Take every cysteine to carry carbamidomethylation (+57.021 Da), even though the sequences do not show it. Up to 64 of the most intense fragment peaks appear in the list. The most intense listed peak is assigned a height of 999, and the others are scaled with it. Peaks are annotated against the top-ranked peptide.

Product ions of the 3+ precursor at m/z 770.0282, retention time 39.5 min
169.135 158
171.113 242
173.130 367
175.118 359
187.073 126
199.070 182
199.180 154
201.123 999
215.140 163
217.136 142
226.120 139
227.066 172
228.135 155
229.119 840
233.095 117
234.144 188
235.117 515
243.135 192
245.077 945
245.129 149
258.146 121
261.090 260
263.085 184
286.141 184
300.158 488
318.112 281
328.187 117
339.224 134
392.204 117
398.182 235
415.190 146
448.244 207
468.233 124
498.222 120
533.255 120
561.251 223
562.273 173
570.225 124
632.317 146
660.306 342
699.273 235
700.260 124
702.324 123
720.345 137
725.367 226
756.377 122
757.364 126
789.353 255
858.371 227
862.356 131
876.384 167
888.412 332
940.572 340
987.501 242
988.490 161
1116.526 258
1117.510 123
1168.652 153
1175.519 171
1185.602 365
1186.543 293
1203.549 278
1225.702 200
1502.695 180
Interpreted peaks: 201.123 (a2), 229.119 (b2), 245.077 (y2-H2O), 263.085 (y2), 318.112 (int MEG), 328.187 (b3), 398.182 (int PHY), 415.190 (y4-H2O), 660.306 (int PHYYV), 725.367 (b6), 789.353 (int PHYYVE), 888.412 (b7), 987.501 (b8), 1116.526 (b9), 1203.549 (b10), 1502.695 (b13)
Rank 1: DLVPHYYVESIADLMEGLED
Confidence: 0.90
PTMs: none
Formula: C103H154N22O36S
Precursor error: +0.5 ppm
Matched intensity: 39%
Bond coverage: 9 of 19
Observed mass: 2307.063 Da

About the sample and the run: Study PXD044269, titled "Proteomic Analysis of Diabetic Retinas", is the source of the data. Organism of origin: Mus musculus. Sample details: strain: C57BL/6J; material: retina; extract: global proteome (no glycan enrichment). Proteolytic enzyme: trypsin. Mass spectrometer LTQ Orbitrap Velos, fragmentation HCD.